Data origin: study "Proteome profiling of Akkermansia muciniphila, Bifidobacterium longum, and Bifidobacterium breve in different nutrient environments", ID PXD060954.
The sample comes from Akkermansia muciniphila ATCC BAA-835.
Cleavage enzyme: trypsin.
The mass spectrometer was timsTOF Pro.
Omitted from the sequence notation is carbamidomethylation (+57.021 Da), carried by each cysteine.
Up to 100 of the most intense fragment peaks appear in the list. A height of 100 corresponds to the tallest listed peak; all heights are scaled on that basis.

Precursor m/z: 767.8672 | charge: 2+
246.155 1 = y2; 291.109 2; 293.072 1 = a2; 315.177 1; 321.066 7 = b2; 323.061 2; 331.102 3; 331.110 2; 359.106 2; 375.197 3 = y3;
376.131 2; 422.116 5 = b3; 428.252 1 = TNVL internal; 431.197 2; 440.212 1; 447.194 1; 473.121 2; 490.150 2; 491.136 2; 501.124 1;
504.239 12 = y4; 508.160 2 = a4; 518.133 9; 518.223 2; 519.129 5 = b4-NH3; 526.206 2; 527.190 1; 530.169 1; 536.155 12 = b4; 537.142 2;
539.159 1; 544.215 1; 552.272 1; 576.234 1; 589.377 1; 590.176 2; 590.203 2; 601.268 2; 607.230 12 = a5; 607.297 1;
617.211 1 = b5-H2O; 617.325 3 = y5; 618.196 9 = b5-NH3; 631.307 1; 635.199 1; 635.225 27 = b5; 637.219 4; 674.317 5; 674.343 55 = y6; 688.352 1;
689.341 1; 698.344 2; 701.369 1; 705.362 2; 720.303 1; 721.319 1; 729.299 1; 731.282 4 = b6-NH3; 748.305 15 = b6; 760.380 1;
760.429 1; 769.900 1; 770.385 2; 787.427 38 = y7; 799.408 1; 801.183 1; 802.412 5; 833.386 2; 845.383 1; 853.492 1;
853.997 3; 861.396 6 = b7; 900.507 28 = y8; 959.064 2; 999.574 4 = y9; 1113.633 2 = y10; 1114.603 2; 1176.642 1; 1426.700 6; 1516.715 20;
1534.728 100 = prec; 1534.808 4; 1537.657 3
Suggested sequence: CCTNVLLGIEEAR
Certainty: 99%
Lower-ranked matches: none found
Modifications: only the fixed ones
Error: -5.3 ppm
Cleavages seen: 10 of 12
Protein: UDP-N-acetylglucosamine--N-acetylmuramyl-(pentapeptide) pyrophosphoryl-undecaprenol N-acetylglucosamine transferase (murG, B2UPW1)
Location: 146-158
Protein's organism: Akkermansia muciniphila
Measured neutral mass: 1533.720 Da